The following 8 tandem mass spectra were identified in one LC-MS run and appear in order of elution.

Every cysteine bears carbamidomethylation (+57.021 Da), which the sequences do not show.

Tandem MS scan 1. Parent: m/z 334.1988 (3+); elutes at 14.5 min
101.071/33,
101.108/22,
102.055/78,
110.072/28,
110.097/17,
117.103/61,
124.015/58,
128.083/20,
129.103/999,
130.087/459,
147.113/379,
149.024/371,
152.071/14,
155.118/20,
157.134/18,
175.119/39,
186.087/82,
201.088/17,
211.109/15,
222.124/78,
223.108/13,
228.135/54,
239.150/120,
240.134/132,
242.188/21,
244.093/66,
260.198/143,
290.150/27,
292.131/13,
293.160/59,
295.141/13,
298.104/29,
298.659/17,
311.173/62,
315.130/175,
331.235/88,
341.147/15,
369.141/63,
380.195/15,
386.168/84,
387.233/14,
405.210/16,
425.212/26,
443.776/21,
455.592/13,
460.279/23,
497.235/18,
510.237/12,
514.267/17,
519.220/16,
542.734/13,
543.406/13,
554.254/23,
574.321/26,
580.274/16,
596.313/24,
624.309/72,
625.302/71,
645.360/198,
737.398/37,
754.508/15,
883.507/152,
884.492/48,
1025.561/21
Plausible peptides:
- VQKANEALK - high, 99%
Peaks accounted for:
| m/z | ion |
|---|---|
| 129.103 | y1-18 |
| 130.087 | y1-17 |
| 147.113 | y1 |
| 645.360 | y6 |
| 315.130 | internal-ANE |
| 883.507 | y8-18 |
| 260.198 | y2 |
| 331.235 | y3 |
| 386.168 | internal-ANEA |
| 102.055 | imm E |
| 228.135 | b2 |
| 884.492 | y8-17 |
| 101.071 | imm Q |
| 574.321 | y5 |
| 460.279 | y4 |
| 101.108 | imm K |
| 242.188 | y2-18 |
| 211.109 | b2-17 |
| 387.233 | y7(2+) |

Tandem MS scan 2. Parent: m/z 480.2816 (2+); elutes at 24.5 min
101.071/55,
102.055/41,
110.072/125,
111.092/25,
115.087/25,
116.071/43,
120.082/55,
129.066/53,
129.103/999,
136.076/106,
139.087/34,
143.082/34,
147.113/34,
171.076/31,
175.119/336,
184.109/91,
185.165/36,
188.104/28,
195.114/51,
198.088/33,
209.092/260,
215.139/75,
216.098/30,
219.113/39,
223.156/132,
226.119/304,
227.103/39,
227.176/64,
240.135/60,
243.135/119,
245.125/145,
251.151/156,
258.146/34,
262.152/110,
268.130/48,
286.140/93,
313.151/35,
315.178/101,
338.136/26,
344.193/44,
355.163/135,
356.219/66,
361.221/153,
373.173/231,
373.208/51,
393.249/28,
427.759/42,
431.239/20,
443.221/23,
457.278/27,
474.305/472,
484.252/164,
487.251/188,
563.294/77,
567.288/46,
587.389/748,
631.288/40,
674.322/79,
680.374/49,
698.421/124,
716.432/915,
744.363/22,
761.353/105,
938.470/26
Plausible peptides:
- DKEILVSR - high, 99%
Peaks accounted for:
| m/z | ion |
|---|---|
| 716.432 | y6 |
| 587.389 | y5 |
| 474.305 | y4 |
| 175.119 | y1 |
| 226.119 | b2-18 |
| 373.173 | b3 |
| 361.221 | y3 |
| 245.125 | y2-17 |
| 355.163 | b3-18 |
| 243.135 | internal-EI |
| 262.152 | y2 |
| 215.139 | internal-EI-28 |
| 356.219 | internal-EIL |
| 227.176 | internal-IL |
| 240.135 | internal-KE-18 |
| 344.193 | y3-17 |
| 102.055 | imm E |
| 227.103 | b2-17 |
| 258.146 | internal-KE |
| 457.278 | y4-17 |
Likely co-fragmented peptide: HLPSQLSGGEQQR, 3+, precursor 479.58. Ions: b2 251.151, y3 431.239, b5 563.294, y6 674.322, y7 761.353

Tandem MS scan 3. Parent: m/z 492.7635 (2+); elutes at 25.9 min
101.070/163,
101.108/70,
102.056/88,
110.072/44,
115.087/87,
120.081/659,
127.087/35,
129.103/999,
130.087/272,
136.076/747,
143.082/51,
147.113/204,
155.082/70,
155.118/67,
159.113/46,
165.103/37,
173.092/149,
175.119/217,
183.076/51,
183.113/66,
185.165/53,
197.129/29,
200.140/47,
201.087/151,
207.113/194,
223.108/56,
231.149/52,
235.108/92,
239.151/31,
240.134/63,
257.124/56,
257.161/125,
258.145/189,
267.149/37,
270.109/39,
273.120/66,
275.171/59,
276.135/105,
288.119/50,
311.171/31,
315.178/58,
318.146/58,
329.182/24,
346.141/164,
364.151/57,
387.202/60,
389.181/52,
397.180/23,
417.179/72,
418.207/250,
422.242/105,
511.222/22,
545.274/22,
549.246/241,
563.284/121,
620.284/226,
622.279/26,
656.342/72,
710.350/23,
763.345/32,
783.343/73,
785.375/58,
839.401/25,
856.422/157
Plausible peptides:
- KAESFFQK - high, 99%
Peaks accounted for:
| m/z | ion |
|---|---|
| 129.103 | y1-18 |
| 120.081 | imm F |
| 130.087 | y1-17 |
| 147.113 | y1 |
| 258.145 | y2-17 |
| 101.070 | imm Q |
| 856.422 | y7 |
| 257.161 | y2-18 |
| 563.284 | b5 |
| 422.242 | y3 |
| 102.056 | imm E |
| 656.342 | y5 |
| 101.108 | a1 |
| 183.113 | b2-17 |
| 275.171 | y2 |
| 785.375 | y6 |
| 288.119 | internal-AES |
| 200.140 | b2 |
| 270.109 | internal-AES-18 |
| 311.171 | b3-18 |
| 839.401 | y7-17 |
| 329.182 | b3 |
| 710.350 | b6 |
| 545.274 | b5-18 |
| 511.222 | internal-ESFF |
Likely co-fragmented peptide: EAYAMGADR, 2+, precursor 492.22. Ions: y1 175.119, b2 201.087, b3 364.151, y4 418.207, y5 549.246, y6 620.284, y7 783.343

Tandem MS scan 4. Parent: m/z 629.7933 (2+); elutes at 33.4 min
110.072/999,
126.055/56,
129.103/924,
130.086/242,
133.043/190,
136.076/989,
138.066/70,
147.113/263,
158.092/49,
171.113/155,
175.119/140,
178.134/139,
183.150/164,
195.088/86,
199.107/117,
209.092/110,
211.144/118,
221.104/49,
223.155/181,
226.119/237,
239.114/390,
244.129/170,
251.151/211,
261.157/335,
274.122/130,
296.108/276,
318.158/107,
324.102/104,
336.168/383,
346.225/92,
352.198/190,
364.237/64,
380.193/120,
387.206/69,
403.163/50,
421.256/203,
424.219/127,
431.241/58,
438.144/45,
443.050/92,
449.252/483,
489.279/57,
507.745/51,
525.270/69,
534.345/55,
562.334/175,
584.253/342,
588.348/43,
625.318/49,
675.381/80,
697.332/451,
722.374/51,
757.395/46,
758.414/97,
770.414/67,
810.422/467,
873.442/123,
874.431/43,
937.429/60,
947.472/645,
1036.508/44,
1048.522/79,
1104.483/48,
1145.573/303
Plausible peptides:
- GTYDM(+15.99)SVNSLR - fairly high, 90%
Peaks accounted for:
| m/z | ion |
|---|---|
| 136.076 | imm Y |
| 175.119 | y1 |
| 873.442 | y8-64 |
| 758.414 | y7-64 |
| 675.381 | y6 |
| 489.279 | y4 |
| 158.092 | y1-17 |
| 1036.508 | y9-64 |
| 588.348 | y5 |
Likely co-fragmented peptide: IPTHIICYNK, 2+, precursor 629.84. Ions: y1 147.113, b2 211.144, y2 261.157, y3 424.219, b4 449.252, b5 562.334, y4 584.253, y5 697.332, y6 810.422, y7 947.472, y8 1048.522, y9 1145.573

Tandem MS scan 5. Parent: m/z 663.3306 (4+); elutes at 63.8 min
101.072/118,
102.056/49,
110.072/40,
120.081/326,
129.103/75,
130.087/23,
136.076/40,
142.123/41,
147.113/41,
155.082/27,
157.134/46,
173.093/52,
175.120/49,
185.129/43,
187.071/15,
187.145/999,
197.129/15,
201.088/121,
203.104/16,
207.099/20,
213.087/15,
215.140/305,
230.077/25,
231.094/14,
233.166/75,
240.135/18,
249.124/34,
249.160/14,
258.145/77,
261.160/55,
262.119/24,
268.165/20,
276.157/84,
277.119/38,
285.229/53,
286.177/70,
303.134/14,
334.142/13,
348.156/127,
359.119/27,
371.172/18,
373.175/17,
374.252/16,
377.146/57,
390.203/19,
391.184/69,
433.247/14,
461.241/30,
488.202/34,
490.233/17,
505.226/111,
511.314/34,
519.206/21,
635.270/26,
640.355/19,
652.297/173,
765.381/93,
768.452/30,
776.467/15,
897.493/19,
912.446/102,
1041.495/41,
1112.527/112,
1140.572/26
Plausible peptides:
- EGFMQIAAIFTETADQEKEHAKR - fairly high, 90%
Peaks accounted for:
| m/z | ion |
|---|---|
| 120.081 | imm F |
| 101.072 | imm Q |
| 102.056 | a1 |
| 175.120 | y1 |
| 110.072 | imm H |
| 511.314 | y4 |
| 768.452 | y6 |
| 1140.572 | y9 |
| 640.355 | y5 |
| 897.493 | y7 |
| 374.252 | y3 |
| 187.071 | b2 |
| 334.142 | b3 |
Likely co-fragmented peptide: TLAEFLFNDEK, 2+, precursor 663.83. Ions: y1 147.113, b2 215.140, y2 276.157, b3 286.177, y3 391.184, y4 505.226, y5 652.297, y6 765.381, y7 912.446, y8 1041.495, y9 1112.527

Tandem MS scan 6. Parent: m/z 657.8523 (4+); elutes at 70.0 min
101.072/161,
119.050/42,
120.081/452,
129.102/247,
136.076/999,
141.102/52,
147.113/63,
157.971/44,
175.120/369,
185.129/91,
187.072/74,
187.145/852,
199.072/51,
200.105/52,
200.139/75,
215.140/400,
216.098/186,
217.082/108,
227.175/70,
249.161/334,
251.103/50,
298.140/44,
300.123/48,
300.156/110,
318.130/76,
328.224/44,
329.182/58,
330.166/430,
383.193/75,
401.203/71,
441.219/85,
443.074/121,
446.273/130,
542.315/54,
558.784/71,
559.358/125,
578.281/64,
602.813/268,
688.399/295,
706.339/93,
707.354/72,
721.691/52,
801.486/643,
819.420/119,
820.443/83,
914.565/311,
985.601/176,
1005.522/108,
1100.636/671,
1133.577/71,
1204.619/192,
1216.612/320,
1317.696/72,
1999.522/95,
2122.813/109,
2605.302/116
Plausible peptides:
- YITDTLLYTNIIAQSVLQHHER - high, 99%
Peaks accounted for:
| m/z | ion |
|---|---|
| 136.076 | imm Y |
| 175.120 | y1 |
| 249.161 | a2 |
| 602.813 | y10(2+) |
| 1204.619 | y10 |
| 101.072 | imm Q |
| 819.420 | y6 |
| 1005.522 | y8 |
| 706.339 | y5 |
| 441.219 | y3 |
| 820.443 | b7 |
| 318.130 | internal-TDT |
| 1317.696 | y11 |
| 707.354 | b6 |
| 401.203 | y6-18(2+) |
| 558.784 | y9-17(2+) |
| 1133.577 | y9 |
| 578.281 | y4 |
| 329.182 | internal-TNI |
| 328.224 | internal-TLL |
Likely co-fragmented peptide: TLDALIELGITR, 2+, precursor 657.89. Ions: b2 215.140, b3 330.166, y4 446.273, y5 559.358, y6 688.399, y7 801.486, y8 914.565, y9 985.601, y10 1100.636

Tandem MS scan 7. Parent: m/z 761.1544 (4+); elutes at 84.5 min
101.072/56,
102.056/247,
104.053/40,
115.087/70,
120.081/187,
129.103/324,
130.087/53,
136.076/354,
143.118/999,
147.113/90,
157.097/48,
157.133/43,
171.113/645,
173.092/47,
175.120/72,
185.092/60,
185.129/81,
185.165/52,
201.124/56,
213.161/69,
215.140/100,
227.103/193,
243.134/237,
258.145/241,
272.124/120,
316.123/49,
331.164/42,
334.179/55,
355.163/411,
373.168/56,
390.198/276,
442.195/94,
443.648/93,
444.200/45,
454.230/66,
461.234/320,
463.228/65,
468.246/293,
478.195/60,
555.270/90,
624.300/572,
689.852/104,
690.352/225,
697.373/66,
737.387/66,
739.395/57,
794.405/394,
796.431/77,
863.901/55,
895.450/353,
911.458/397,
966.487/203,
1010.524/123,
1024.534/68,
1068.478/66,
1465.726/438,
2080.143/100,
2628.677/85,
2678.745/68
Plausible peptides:
- GLSPEQLPWKDLGVDVVIEATGIYANEK - fairly high, 90%
Peaks accounted for:
| m/z | ion |
|---|---|
| 143.118 | a2 |
| 171.113 | b2 |
| 624.300 | y5 |
| 355.163 | internal-PEQ |
| 794.405 | y7 |
| 136.076 | imm Y |
| 895.450 | y8 |
| 129.103 | y1-18 |
| 461.234 | y4 |
| 468.246 | internal-PEQL |
| 390.198 | y3 |
| 102.056 | imm E |
| 258.145 | b3 |
| 243.134 | internal-IE |
| 966.487 | y9 |
| 227.103 | internal-PE |
| 272.124 | internal-GVD |
| 215.140 | internal-IE-28 |
| 442.195 | internal-SPEQ |
| 147.113 | y1 |
| 213.161 | internal-VI |
| 737.387 | y6 |
| 185.092 | internal-SP |
| 478.195 | internal-YANE |
| 201.124 | internal-LS |
| 101.072 | imm Q |
| 373.168 | y3-17 |
| 334.179 | internal-GIY |
| 130.087 | y1-17 |
| 185.165 | internal-VI-28 |
| 157.097 | internal-GV |
| 173.092 | internal-AT |

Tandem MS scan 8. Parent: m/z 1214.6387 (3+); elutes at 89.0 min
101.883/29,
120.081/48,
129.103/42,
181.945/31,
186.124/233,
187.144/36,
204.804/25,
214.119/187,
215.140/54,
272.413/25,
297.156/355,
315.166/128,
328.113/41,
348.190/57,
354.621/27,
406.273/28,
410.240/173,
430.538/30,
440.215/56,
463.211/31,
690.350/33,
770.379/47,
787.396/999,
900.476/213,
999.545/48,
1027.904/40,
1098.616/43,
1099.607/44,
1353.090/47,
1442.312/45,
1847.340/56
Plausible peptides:
- NVTIICDTELNEVLEKTDETLLVVLPGGLDNSK - fairly high, 90%
Peaks accounted for:
| m/z | ion |
|---|---|
| 787.396 | y8 |
| 297.156 | b3-18 |
| 186.124 | a2 |
| 900.476 | y9 |
| 214.119 | b2 |
| 410.240 | b4-18 |
| 315.166 | b3 |
| 348.190 | y3 |
| 440.215 | internal-PGGLD |
| 215.140 | internal-TI |
| 999.545 | y10 |
| 770.379 | y8-17 |
| 1098.616 | y11 |
| 129.103 | y1-18 |
| 187.144 | internal-TI-28 |
| 690.350 | y7 |
| 463.211 | y4 |

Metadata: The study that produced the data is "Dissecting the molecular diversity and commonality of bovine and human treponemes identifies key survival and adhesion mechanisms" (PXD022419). Sample conditions: material: cell pellet. Proteins were proteolysed with trypsin. Instrument = Q Exactive.